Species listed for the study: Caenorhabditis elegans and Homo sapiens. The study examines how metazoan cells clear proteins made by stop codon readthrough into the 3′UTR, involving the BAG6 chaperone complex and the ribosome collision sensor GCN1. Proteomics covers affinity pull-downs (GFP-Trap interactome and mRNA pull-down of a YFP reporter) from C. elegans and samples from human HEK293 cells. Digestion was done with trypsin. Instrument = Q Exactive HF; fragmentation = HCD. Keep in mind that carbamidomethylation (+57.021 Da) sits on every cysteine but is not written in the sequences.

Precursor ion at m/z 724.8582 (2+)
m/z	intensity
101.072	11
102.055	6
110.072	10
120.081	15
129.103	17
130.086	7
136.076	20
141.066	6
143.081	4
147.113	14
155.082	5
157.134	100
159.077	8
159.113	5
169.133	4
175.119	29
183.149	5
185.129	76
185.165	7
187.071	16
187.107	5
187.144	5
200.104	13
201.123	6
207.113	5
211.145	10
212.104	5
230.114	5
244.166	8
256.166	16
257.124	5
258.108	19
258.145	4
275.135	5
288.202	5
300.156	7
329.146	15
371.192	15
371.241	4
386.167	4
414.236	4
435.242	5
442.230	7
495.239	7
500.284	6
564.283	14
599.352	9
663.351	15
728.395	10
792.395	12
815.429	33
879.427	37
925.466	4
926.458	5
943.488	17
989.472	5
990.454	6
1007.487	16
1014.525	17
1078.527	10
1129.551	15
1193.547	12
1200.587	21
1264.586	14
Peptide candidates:
  AIADAQSEVEM[Oxidation]LR | 0.99
Modifications: oxidation on M11
Calculated monoisotopic mass: 1447.6977 Da
Precursor error: +2.9 ppm
Share of listed intensity explained: 75%
Backbone bonds with an ion: 11 of 12
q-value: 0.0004
Source protein: Intermediate filament protein ifb-1 (ifb-1, Q19289)
Location: 190-202
Neutral mass: 1447.702 Da
Peptide ends: one end was not made by the enzyme
Stretches of unproven order: A1-I2
Labelled peaks: imm. Q at 101.072; imm. E at 102.055; a2 at 157.134; internal-AD-CO at 159.077; y1 at 175.119; b2 at 185.129; internal-AD at 187.071; internal-AQ at 200.104; b3 at 256.166; internal-ADA at 258.108; y2 at 288.202; internal-IAD at 300.156; b4 at 371.192; y3-CH4SO at 371.241; internal-ADAQ at 386.167; a5 at 414.236; y3 at 435.242; b5 at 442.230; y8-H2O²⁺ at 495.239; y4-CH4SO at 500.284; y4 at 564.283; y5-CH4SO at 599.352; y5 at 663.351; y6-CH4SO at 728.395; y6 at 792.395; y7-CH4SO at 815.429; y7 at 879.427; y8-CH4SO at 943.488; y8-H2O at 989.472; y8-NH3 at 990.454; y8 at 1007.487; y9-CH4SO at 1014.525; y9 at 1078.527; y10-CH4SO at 1129.551; y10 at 1193.547; y11-CH4SO at 1200.587; y11 at 1264.586